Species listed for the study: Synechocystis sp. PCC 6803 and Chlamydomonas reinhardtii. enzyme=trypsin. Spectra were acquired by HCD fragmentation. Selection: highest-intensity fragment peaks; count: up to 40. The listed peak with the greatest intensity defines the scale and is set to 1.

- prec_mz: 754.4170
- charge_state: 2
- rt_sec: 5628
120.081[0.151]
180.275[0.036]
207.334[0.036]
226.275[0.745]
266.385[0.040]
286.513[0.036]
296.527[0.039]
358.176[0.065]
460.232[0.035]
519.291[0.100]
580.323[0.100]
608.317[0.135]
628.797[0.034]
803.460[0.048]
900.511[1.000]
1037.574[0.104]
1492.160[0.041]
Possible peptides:
1. [Gln->pyro-Glu]-QVFLHPSSVLLER (confidence 0.90)
Explained intensity: 62%
Bond coverage: 4 of 12
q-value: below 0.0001
From protein: RNA helicase (CHLRE_07g329150v5, A0A2K3DJQ8)
Residues: 707-719
Residues whose order the peaks leave open: Q1-F3, S7-R13
Assignments:
y8 900.511
Imm-F 120.081
b5 608.317
y9 1037.574
y9(2+) 519.291
a5 580.323
b3 358.176
y7 803.460